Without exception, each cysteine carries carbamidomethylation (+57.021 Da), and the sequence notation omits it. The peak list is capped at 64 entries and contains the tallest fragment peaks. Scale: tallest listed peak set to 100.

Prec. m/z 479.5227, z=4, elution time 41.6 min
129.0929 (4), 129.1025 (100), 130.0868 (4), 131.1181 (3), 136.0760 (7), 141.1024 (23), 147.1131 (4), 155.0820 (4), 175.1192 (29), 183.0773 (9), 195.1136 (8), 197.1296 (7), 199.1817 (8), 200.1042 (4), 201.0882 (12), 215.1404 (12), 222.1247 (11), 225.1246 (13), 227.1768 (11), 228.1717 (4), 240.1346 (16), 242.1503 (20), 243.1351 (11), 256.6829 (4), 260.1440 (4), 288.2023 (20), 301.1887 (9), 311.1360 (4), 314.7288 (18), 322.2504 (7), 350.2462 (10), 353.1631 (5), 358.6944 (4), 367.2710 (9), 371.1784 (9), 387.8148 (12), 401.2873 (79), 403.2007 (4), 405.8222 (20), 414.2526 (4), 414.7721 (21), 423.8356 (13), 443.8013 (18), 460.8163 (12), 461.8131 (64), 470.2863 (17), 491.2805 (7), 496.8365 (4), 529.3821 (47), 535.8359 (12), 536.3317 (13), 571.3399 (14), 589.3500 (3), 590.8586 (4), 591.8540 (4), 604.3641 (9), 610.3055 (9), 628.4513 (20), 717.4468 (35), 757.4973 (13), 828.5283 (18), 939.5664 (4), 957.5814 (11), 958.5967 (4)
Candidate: EKMKEAQLEAEVKLLR
Match confidence: 99%
Mods: none | Calculated mass: 1914.0608 Da | Intensity explained: 37% | Bonds covered: 9 of 15 | Protein: Golgi-associated PDZ and coiled-coil motif-containing protein (GOPC, Q9HD26) | Protein positions: 168-183 | Organism: Homo sapiens | Observed mass: 1914.062 Da | Order not fixed by the main ion series: E1-Q7
What each peak is: 175.1192 (y1); 288.2023 (y2); 401.2873 (y3); 529.3821 (y4); 628.4513 (y5); 314.7288 (y5(2+)); 757.4973 (y6); 828.5283 (y7); 414.7721 (y7(2+)); 957.5814 (y8); 535.8359 (y9(2+)); 256.6829 (y4-17(2+)); 939.5664 (y8-18); 470.2863 (y8-18(2+)); 590.8586 (y10-18(2+)); 240.1346 (b2-18); 371.1784 (b3-18)

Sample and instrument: The sample was obtained from Homo sapiens. Enzyme: trypsin. Fragmentation | HCD.